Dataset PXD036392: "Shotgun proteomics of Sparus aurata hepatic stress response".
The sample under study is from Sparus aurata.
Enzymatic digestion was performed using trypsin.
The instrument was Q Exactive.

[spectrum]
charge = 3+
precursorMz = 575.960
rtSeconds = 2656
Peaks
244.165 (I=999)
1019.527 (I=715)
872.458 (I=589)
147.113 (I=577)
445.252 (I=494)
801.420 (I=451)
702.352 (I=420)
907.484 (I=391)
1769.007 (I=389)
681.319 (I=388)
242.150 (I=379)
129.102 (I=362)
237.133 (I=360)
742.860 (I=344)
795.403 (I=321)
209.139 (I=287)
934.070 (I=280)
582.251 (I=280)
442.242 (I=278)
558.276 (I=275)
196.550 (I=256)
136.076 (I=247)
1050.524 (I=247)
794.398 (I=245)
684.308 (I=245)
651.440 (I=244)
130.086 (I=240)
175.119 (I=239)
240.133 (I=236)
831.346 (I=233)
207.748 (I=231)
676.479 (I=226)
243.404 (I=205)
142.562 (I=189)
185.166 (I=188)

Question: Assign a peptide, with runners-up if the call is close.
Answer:
#1 LQEAQHFAVQEVGNR 0.99

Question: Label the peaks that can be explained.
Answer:
175.12 → y1
242.15 → b2
445.25 → y4
702.35 → y6
742.86 → y13 2+
801.42 → y7
872.46 → y8
1019.53 → y9